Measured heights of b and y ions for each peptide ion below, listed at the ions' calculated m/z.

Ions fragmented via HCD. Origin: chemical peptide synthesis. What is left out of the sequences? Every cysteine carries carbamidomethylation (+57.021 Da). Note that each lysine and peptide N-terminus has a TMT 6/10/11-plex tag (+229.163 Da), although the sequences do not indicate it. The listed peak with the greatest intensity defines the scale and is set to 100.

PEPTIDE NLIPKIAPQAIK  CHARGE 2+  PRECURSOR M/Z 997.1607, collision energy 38
(344.213) 43 b1
(376.276) 34 y1
(457.297) 100 b2
(489.360) 11 y2
(560.397) 10 y3
(569.392) 8 b6²⁺
(570.381) 77 b3
(604.910) 7 b7²⁺
(663.947) 2 y8²⁺
(667.434) 2 b4
(688.456) 2 y4
(712.474) 48 y9²⁺
(717.466) 5 b9²⁺
(752.984) 6 b10²⁺
(769.016) 6 y10²⁺
(785.508) 48 y5
(809.526) 2 b11²⁺
(825.558) 2 y11²⁺
(856.545) 21 y6
(969.629) 8 y7
(1024.692) 14 b5
(1137.776) 10 b6
(1208.813) 11 b7
(1326.887) 2 y8
(1423.940) 36 y9
(1433.924) 2 b9
(1504.962) 1 b10
(1537.024) 2 y10

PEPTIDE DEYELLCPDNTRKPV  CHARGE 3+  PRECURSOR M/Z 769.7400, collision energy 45
(215.139) 32 y2
(345.197) 87 b1
(364.753) 2 y4²⁺
(415.276) 4 y5²⁺
(472.298) 14 y6²⁺
(474.240) 85 b2
(572.397) 12 y3
(578.338) 3 y8²⁺
(637.303) 47 b3
(658.353) 1 y9²⁺
(728.498) 2 y4
(766.346) 100 b4
(771.437) 3 y11²⁺
(829.546) 1 y5
(879.430) 31 b5
(943.589) 6 y6
(992.514) 9 b6
(1058.616) 1 y7
(1152.544) 2 b7
(1155.668) 5 y8
(1315.699) 4 y9
(1428.783) 2 y10

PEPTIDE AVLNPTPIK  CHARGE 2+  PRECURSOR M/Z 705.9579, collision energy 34
(301.207) 70 b1
(344.234) 1 y4²⁺
(376.276) 60 y1
(392.760) 2 y5²⁺
(400.276) 100 b2
(449.782) 1 y6²⁺
(489.360) 3 y2
(513.360) 69 b3
(586.413) 90 y3
(627.403) 100 b4
(687.460) 11 y4
(724.456) 5 b5
(784.513) 66 y5
(825.503) 17 b6
(898.556) 21 y6
(1011.640) 15 y7
(1035.640) 6 b8
(1110.708) 7 y8

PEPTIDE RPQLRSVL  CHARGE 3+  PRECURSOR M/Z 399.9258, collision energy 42
(132.102) 94 y1
(193.639) 42 b1²⁺
(242.166) 6 b2²⁺
(294.197) 100 y5²⁺
(306.195) 61 b3²⁺
(362.737) 48 b4²⁺
(386.271) 23 b1
(406.753) 10 y7²⁺
(440.788) 19 b5²⁺
(474.303) 48 y4
(483.324) 58 b2
(587.388) 29 y5
(611.383) 6 b3
(715.446) 13 y6
(724.467) 16 b4
(812.499) 45 y7

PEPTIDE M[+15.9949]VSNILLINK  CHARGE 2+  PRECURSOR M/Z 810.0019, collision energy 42
(376.276) 78 y1
(377.206) 32 b1
(476.274) 7 b2
(490.319) 100 y2
(563.306) 7 b3
(603.403) 68 y3
(677.349) 20 b4
(716.487) 45 y4
(790.433) 12 b5
(829.571) 34 y5
(903.517) 8 b6
(942.655) 9 y6
(1016.601) 3 b7
(1056.698) 7 y7
(1143.730) 10 y8
(1242.798) 5 y9

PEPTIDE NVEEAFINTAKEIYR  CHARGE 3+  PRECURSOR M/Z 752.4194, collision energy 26
(175.119) 62 y1
(338.182) 14 y2
(344.213) 54 b1
(443.282) 25 b2
(451.266) 48 y3
(572.324) 24 b3
(612.351) 21 y8²⁺
(668.893) 24 y9²⁺
(701.367) 54 b4
(742.427) 38 y10²⁺
(772.404) 38 b5
(777.946) 100 y11²⁺
(842.467) 40 y12²⁺
(902.996) 54 b12²⁺
(906.988) 32 y13²⁺
(919.472) 29 b6
(956.523) 30 y14²⁺
(959.538) 32 b13²⁺
(1041.070) 54 b14²⁺

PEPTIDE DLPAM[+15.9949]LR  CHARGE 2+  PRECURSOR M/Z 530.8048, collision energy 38
(175.119) 100 y1
(288.203) 23 y2
(345.197) 100 b1
(458.281) 87 b2
(506.276) 1 y4
(555.334) 12 b3
(603.328) 12 y5
(626.371) 87 b4
(716.412) 18 y6
(773.406) 21 b5
(886.491) 2 b6

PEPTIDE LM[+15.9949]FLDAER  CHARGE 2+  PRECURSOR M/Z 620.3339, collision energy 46
(175.119) 100 y1
(304.162) 6 y2
(343.254) 37 b1
(375.199) 92 y3
(490.226) 5 y4
(490.290) 9 b2
(603.310) 5 y5
(637.358) 5 b3
(750.378) 9 y6
(865.469) 2 b5

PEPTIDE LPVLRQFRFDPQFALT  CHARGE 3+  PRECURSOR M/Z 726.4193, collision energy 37
(120.066) 3 y1
(233.150) 6 y2
(343.254) 17 b1
(404.784) 7 b5²⁺
(468.813) 2 b6²⁺
(539.375) 4 b3
(620.398) 6 b8²⁺
(652.460) 2 b4
(676.366) 13 y6
(693.932) 2 b9²⁺
(751.446) 100 b10²⁺
(799.972) 4 b11²⁺
(864.001) 5 b12²⁺
(918.002) 5 y15²⁺
(937.536) 6 b13²⁺
(973.054) 8 b14²⁺

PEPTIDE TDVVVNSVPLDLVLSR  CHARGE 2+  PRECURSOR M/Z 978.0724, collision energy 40
(175.119) 21 y1
(262.151) 6 y2
(331.218) 10 b1
(375.235) 5 y3
(446.245) 100 b2
(474.303) 5 y4
(545.313) 47 b3
(587.388) 63 y5
(644.382) 42 b4
(702.414) 4 y6
(743.450) 18 b5
(857.493) 13 b6
(912.551) 17 y8
(944.525) 14 b7
(1011.620) 4 y9
(1043.593) 6 b8
(1098.652) 6 y10
(1212.695) 8 y11
(1311.763) 9 y12
(1368.757) 1 b11
(1410.832) 5 y13
(1509.900) 6 y14
(1624.927) 2 y15

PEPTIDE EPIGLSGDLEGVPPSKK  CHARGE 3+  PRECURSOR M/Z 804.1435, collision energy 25
(359.213) 17 b1
(376.276) 3 y1
(507.839) 100 y5²⁺
(557.373) 3 y6²⁺
(569.350) 6 b3
(585.884) 10 y7²⁺
(626.371) 2 b4
(650.405) 1 y8²⁺
(706.948) 11 y9²⁺
(739.455) 12 b5
(820.566) 1 y3
(826.487) 2 b6
(836.488) 3 y12²⁺
(883.509) 1 b7
(917.618) 5 y4
(921.540) 1 y14²⁺
(998.536) 11 b8
(1014.671) 41 y5
(1026.609) 12 y16²⁺
(1111.620) 2 b9
(1170.761) 2 y7
(1240.662) 2 b10
(1297.684) 6 b11
(1396.752) 9 b12